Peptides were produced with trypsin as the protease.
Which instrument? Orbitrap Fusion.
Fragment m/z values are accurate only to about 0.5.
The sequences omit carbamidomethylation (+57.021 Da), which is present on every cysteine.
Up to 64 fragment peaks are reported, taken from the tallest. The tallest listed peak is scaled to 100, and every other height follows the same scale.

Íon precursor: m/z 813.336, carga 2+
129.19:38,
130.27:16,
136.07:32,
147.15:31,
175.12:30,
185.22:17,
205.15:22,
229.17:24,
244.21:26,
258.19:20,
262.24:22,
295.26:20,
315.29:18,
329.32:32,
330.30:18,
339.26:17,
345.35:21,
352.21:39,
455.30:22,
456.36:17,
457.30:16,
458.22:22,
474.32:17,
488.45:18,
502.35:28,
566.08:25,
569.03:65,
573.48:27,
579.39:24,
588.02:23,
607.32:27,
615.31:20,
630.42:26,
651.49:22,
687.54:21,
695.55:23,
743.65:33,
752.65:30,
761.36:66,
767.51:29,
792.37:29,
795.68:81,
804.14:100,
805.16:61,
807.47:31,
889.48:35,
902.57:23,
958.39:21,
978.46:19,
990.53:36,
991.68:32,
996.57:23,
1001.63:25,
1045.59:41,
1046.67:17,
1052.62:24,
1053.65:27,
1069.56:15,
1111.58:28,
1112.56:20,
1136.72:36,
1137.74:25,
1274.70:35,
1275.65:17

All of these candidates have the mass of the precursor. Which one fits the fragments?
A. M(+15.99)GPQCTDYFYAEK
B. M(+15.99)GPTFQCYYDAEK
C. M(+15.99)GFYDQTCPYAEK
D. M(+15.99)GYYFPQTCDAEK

C, peptide M(+15.99)GFYDQTCPYAEK.

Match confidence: 0.99
Marked peaks: [(129.19, "y1-H2O"), (136.07, "immonium Y"), (147.15, "y1"), (205.15, "b2"), (258.19, "y2-H2O"), (352.21, "b3"), (607.32, "y5"), (630.42, "b5"), (767.51, "y6"), (804.14, "prec-H2O²⁺"), (978.46, "y8-H2O"), (996.57, "y8"), (1111.58, "y9"), (1112.56, "y9 13C"), (1274.70, "y10"), (1275.65, "y10 13C")]